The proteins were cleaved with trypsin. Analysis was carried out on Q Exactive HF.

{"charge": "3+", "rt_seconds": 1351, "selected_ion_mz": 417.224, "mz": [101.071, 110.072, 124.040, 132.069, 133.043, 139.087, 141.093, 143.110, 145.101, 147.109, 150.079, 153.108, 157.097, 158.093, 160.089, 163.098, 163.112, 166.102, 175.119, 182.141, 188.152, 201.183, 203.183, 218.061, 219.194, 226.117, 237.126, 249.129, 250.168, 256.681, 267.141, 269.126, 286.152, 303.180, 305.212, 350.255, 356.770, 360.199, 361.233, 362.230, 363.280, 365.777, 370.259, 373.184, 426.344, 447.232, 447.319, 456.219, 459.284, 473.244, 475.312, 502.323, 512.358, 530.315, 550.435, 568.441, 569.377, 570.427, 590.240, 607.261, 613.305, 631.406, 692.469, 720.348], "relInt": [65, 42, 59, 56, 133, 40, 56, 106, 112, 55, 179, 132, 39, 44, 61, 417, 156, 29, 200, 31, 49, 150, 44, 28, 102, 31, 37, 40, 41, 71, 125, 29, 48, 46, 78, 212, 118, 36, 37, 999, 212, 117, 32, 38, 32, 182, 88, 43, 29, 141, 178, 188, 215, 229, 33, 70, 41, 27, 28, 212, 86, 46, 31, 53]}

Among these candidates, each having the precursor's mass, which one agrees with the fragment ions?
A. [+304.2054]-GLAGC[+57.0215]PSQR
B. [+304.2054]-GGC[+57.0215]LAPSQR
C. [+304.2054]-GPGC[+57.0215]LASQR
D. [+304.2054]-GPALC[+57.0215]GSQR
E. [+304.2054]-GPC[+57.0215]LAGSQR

D = [+304.2054]-GPALC[+57.0215]GSQR. A count of matched b and y ions gives 4 for A, 3 for B, 4 for C, 8 for D and 5 for E.

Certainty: 0.99
What each peak is: 101.071: Q immonium, 133.043: C(cam) immonium, 158.093: y1-NH3, 175.119: y1, 286.152: y2-NH3, 303.180: y2, 305.212: whole tag, 362.230: b1, 373.184: y3-NH3, 447.232: y4, 459.284: b2, 502.323: a3, 530.315: b3, 590.240: y5-NH3, 607.261: y5, 720.348: y6